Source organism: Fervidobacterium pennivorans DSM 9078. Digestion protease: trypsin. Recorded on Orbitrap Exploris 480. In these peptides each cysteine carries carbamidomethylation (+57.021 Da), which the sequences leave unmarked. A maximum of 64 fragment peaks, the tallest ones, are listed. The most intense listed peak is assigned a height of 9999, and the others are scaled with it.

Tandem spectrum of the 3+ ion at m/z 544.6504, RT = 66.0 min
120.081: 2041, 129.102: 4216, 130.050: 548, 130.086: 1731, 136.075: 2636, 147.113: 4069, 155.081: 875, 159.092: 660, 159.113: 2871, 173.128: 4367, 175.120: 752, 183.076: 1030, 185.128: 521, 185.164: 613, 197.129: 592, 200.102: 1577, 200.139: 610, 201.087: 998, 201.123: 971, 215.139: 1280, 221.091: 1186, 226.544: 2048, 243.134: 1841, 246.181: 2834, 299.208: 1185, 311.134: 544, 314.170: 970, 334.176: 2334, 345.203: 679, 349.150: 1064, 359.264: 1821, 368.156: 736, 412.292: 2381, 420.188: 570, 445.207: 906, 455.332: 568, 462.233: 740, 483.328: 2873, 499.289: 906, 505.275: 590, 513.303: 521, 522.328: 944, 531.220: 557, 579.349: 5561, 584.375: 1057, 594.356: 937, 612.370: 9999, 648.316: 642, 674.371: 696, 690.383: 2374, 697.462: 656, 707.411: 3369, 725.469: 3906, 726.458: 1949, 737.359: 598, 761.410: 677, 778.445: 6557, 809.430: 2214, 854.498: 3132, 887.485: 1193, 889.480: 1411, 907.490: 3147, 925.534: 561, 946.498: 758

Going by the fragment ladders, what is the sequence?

With a charge of 3+, the precursor at m/z 544.6504 amounts to 1630.929 Da as a neutral molecule.

y ions: C-terminus first, starting mass water plus a proton (19.018):
y1 147.113: +128.095 = K
y2 246.181: +99.068 = V
y3 359.264: +113.083 = L/I
y4 522.328: +163.064 = Y
y5 579.349: +57.021 = G
y6 707.411: +128.062 = Q
y7 778.445: +71.034 = A
y8 907.490: +129.045 = E
Last y ion to whole peptide (MH+): 724.45 = an unread stretch

b series read N-terminus first; origin at a proton (1.007):
b2 200.139: +199.132 = a gap that may be A + K (this step gives no order)
b3 299.208: +99.069 = V
b4 412.292: +113.084 = L/I
b5 483.328: +71.036 = A
b6 612.370: +129.042 = E
b8 854.498: +242.128 = a gap that may be E + L/I, or K + N (this step gives no order)
b9 925.534: +71.036 = A

Across the two ladders, b 612.370 to the complement of y 907.490: 113.08 = L/I

So far the sequence reads [gap 199.132]VLAELEAQGYLVK, with masses in place of the unread parts. Leu and Ile weigh the same, so both are written L.

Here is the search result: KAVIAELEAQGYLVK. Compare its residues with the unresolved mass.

199.132: KA, 199.132 by calculation
The whole peptide comes to 1630.929 Da, against 1630.929 measured.

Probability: 99%
Assigned peaks: 129.102 y1-18, 130.086 y1-17, 136.075 Y immonium, 147.113 y1, 183.076 int AE-18, 185.128 int IA, 200.102 int AQ, 200.139 b2, 201.087 int AE, 215.139 int EL-28, 221.091 int GY, 243.134 int EL, 246.181 y2, 299.208 b3, 314.170 int IAE, 334.176 int GYL, 349.150 int QGY, 359.264 y3, 412.292 b4, 420.188 int AQGY, 455.332 a5, 462.233 int QGYL, 483.328 b5, 522.328 y4, 579.349 y5, 584.375 a6, 594.356 b6-18, 612.370 b6, 690.383 y6-17, 707.411 y6, 778.445 y7, 854.498 b8, 889.480 y8-18, 907.490 y8, 925.534 b9